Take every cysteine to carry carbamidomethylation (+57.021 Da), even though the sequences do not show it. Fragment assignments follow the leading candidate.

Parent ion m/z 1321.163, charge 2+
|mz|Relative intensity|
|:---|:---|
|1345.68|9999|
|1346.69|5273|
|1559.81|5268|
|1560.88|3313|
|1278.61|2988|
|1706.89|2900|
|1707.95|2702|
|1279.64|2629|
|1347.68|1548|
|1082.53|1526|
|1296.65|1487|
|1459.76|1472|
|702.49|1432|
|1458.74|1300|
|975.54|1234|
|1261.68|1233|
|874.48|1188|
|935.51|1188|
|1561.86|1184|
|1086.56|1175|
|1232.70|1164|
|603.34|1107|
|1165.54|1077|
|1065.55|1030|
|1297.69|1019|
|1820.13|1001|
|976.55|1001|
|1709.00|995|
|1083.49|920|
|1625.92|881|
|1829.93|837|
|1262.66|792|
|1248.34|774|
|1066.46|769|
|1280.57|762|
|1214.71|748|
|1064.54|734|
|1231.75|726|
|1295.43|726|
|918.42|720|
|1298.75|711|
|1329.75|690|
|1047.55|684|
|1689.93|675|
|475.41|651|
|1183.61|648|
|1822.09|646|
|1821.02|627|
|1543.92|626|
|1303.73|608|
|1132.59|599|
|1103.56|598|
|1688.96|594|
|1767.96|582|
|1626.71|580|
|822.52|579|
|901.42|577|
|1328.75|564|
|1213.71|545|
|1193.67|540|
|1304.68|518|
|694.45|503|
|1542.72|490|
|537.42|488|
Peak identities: y4 (475.41), y5 (603.34), y6 (702.49), y8 (874.48), y9 (975.54), y10 (1103.56), y11 (1231.75), y12 (1345.68), y13 (1458.74), y14 (1559.81), y15 (1706.89), y16 (1820.13), b6 (694.45), b7 (822.52), b8 (935.51), b9 (1082.53), b10 (1183.61), b11 (1296.65), b15 (1767.96), y10-17 (1086.56), y11-18 (1213.71), y11-17 (1214.71), y12-17 (1328.75), y14-17 (1542.72), y15-18 (1688.96), y15-17 (1689.93), b8-17 (918.42), b9-18 (1064.54), b9-17 (1065.55), b10-18 (1165.54), b11-18 (1278.61), b9-17 isotope (1066.46), b9 isotope (1083.49), b11 isotope (1297.69), y12 isotope (1346.69), y13 isotope (1459.76), y14 isotope (1560.88), y15 isotope (1707.95), y16 isotope (1821.02)
Hits:
  SNYDITQLFTINQQTGDVQTNIK (confident, 99%)
Modified residues: none | Elemental formula: C114H181N31O41 | Backbone bonds with an ion: 13 of 22 | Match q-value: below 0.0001 | Protein: Cadherin domain-containing protein (A0A8W8LX26) | Position in protein: 870-892 | Precursor neutral mass: 2640.311 Da | Stretches of unproven order: S1-T6, G16-D17, T20-K23

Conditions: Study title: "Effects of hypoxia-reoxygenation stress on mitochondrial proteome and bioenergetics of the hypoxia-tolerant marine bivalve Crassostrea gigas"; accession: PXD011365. Sample: Magallana gigas. Recorded for this sample: material: gill mitochondria; extract: phosphoprotein-enriched mitochondrial proteins. Digestion enzyme: trypsin. Fragmentation method: CID. MS2 resolution: low (0.5 m/z tolerance).